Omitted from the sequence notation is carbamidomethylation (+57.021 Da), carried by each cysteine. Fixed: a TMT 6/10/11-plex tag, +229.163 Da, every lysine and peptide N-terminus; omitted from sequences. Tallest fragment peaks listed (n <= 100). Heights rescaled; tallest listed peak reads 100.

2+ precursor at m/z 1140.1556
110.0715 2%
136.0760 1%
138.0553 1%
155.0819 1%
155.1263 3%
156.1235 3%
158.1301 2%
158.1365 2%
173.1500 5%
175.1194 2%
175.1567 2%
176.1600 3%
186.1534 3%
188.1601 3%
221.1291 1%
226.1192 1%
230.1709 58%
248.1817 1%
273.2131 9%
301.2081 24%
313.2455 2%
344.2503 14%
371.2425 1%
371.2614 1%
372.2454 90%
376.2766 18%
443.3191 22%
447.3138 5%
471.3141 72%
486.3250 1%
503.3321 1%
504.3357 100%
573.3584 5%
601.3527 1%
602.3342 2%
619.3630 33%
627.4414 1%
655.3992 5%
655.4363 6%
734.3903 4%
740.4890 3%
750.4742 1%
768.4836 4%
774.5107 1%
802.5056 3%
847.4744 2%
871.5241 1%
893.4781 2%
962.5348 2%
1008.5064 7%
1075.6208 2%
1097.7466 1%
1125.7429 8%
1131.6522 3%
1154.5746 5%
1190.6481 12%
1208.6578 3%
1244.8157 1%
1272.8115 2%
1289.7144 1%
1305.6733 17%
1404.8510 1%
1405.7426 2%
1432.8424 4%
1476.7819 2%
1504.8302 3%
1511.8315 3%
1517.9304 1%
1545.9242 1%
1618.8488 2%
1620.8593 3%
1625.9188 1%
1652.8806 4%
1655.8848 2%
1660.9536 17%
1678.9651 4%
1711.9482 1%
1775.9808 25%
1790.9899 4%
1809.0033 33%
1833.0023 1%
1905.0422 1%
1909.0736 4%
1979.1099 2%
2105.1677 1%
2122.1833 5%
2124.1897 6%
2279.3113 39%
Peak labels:
376.2766  y1
447.3138  y2
504.3357  y3
619.3630  y4
734.3903  y5
847.4744  y6
1154.5746  y8
1511.8315  y9
1711.9482  y11
1809.0033  y12
1979.1099  y14
301.2081  b1
372.2454  b2
471.3141  b3
655.3992  b5
768.4836  b6
1125.7429  b7
1272.8115  b8
1432.8424  b9
1545.9242  b10
1660.9536  b11
1775.9808  b12
1833.0023  b13
486.3250  y3-H2O
601.3527  y4-H2O
602.3342  y4-NH3
1790.9899  y12-H2O
750.4742  b6-H2O
273.2131  a1
344.2503  a2
443.3191  a3
740.4890  a6
1097.7466  a7
1244.8157  a8
1404.8510  a9
1517.9304  a10
1131.6522  precursor-NH3²⁺
2279.3113  precursor
655.4363  internal PSIK
802.5056  internal PSIKF
962.5348  internal PSIKFC
230.1709  tag ion
Candidate: AAVPSIKFCLDN(deam)GAK (99%)
Theoretical neutral mass: 2278.2964 Da
Intensity explained: 82%
Bonds covered: 14 of 14
Residues whose order the peaks leave open: none

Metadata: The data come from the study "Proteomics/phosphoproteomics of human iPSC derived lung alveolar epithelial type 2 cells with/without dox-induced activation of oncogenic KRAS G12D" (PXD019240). The sample comes from Homo sapiens. Sample details: strain: iPSC line with NKX2-1 GFP and SFTPC tdTomato reporters; material: iPSC-derived alveolar epithelial type 2 cells; genotype: doxycycline-inducible KRAS G12D in AAVS1; extract: whole proteome; tmt mix: doxycycline vs vehicle. Protein digestion was performed with trypsin. The experiment used Q Exactive HF-X as its mass spectrometer. Note that fragments of known charge are reported as if singly charged.